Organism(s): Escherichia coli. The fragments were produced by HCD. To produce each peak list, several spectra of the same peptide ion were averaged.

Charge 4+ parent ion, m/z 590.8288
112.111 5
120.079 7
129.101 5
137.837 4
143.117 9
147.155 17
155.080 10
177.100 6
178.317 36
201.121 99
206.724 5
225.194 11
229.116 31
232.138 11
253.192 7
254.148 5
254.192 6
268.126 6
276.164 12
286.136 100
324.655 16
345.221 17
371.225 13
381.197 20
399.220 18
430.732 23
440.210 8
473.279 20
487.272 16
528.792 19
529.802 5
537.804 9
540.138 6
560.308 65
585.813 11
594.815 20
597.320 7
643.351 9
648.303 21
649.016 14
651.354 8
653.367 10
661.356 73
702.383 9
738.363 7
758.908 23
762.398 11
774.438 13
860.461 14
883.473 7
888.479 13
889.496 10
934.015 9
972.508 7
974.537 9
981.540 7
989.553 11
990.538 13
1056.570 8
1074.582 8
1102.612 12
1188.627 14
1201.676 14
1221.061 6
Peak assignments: 232.14: y2 +GR; 345.22: y3 +I; 473.28: y4 +Q; 560.31: y5 +S; 661.36: y6 +T; 774.44: y7 +L; 888.48: y8 +N; 1102.61: y10 +LT; 1201.68: y11 +V; 981.54: y19 2+; 229.12: b2 +DI; 286.14: b3 +G; 399.22: b4 +L; 643.35: y6-H2O; 972.51: y9-NH3; 268.13: b3-H2O; 201.12: a2; 371.23: a4; 155.08: int(PG); 254.15: int(PGV); 440.21: int(PGVAD); 889.50: y8 M+1
Best match: DIGLPGVADAHIVLTNLTSQIGR, 99%
Modified residues: none | Molecular formula: C103H174N30O33 | Monoisotopic mass: 2359.2860 Da | Intensity explained: 54% | Organism: Escherichia coli | Stretches of unproven order: D1-I2, P5-I12, L14-T15, G22-R23